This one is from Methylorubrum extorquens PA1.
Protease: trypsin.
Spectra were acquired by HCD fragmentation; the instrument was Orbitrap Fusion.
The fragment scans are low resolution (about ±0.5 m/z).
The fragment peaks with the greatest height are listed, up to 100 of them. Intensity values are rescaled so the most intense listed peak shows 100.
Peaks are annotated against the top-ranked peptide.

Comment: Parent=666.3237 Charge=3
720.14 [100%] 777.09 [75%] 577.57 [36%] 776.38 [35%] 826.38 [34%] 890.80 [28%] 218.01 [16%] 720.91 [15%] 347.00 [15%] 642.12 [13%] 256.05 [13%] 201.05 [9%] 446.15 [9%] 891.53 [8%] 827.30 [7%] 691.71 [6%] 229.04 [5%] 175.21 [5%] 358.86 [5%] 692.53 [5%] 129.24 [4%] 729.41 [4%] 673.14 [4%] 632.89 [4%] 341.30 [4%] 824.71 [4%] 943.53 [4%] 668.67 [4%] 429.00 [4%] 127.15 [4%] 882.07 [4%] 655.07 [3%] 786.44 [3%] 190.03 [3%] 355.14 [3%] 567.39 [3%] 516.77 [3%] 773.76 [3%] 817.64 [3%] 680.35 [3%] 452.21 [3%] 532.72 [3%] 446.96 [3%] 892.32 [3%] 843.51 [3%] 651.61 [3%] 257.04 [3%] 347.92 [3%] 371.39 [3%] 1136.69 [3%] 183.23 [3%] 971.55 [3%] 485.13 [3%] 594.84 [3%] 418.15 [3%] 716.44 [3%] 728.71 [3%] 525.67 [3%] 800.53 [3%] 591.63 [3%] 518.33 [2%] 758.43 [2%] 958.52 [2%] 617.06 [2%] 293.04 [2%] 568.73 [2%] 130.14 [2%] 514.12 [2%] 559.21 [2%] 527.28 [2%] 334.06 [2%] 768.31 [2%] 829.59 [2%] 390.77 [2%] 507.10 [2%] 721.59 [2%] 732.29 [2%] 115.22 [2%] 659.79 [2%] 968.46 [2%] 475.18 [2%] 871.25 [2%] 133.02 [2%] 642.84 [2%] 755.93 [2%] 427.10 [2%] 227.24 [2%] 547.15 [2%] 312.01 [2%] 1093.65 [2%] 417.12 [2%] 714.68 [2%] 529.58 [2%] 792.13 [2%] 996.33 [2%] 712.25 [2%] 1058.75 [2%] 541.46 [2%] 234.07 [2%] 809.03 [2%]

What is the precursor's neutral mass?
The expression (m/z − 1.00728) × 3 evaluates to 1995.949 Da.

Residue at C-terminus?
Arginine, written R.

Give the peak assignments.
175.21 [y1 +R], 843.51 [y7], 642.12 [y11^2], 720.14 [y13^2 +GV], 776.38 [y14^2 +I], 890.80 [y16^2 +EV], 218.01 [b2 +GC[Carbamidomethyl]], 347.00 [b3 +E], 446.15 [b4 +V], 559.21 [b5 +I], 201.05 [b2-NH3], 190.03 [a2], 577.57 [y10^2 or b11^2], 826.38 [y15^2 or b8-H2O], 446.96 [b4+i]

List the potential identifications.
* GC[Carbamidomethyl]EVIGVEPGRDYATFAR [firm, 99%]